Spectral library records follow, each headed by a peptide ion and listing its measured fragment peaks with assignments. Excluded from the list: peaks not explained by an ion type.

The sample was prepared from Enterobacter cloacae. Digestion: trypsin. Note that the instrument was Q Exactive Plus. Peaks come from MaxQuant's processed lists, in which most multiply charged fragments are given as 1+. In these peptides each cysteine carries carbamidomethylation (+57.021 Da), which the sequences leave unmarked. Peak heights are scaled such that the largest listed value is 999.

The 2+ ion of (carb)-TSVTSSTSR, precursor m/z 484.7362
(72.082,365) imm V; (74.061,354) imm T
(145.061,126) b(1); (175.119,93) y(1)
(189.087,73) int(TS); (214.083,202) b(2)-H2O
(313.152,143) b(3)-H2O; (450.233,128) y(4)
(537.265,344) y(5); (620.299,83) y(6)-H2O
(638.313,999) y(6); (737.379,169) y(7)
(806.403,112) y(8)-H2O; (824.412,267) y(8)
Match probability: 85%

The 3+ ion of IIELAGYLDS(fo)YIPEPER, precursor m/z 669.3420
(175.119,70) y(1); (199.108,39) int(PE-CO)
(199.181,67) a(2); (227.103,40) int(PE)
(227.176,40) b(2); (229.119,20) int(LD)
(243.133,21) int(IE); (356.219,56) b(3)
(384.188,52) y(3)-NH3; (401.215,225) y(3)
(427.257,26) int(IELA); (469.305,16) b(4)
(530.258,30) y(4); (540.341,25) b(5)
(597.362,27) b(6); (610.281,15) y(5)-NH3
(627.310,999) y(5); (740.395,58) y(6)
(760.427,88) b(7); (873.508,19) b(8)
(903.456,18) y(7); (938.464,17) y(16)-NH3++
(1018.486,31) y(8); (1133.512,46) y(9)
Match probability: 90%